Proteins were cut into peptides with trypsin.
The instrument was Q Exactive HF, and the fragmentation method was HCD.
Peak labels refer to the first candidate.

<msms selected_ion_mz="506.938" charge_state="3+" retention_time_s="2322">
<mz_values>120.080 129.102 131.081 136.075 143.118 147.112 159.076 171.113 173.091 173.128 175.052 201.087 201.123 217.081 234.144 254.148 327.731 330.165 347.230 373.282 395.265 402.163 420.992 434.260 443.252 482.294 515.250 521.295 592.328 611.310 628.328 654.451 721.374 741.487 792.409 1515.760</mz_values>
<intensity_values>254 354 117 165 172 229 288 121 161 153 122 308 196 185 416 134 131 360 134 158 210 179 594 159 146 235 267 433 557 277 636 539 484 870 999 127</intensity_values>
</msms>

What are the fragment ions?
129.10 -> y1-H2O, 131.08 -> internal AS-CO, 143.12 -> internal AV-CO, 147.11 -> y1, 159.08 -> internal AS, 171.11 -> internal AV, 173.09 -> internal AE-CO, 173.13 -> internal SL-CO, 201.09 -> internal AE, 201.12 -> internal SL, 217.08 -> b2, 234.14 -> y2, 330.17 -> b3, 347.23 -> y3, 434.26 -> y4, 443.25 -> b4, 521.30 -> y5, 592.33 -> y6, 611.31 -> b6-NH3, 628.33 -> b6, 721.37 -> y7, 792.41 -> y8

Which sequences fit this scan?
TDLINAVAEASSLSK [0.99]

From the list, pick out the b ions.
b2, b3, b4 and b6.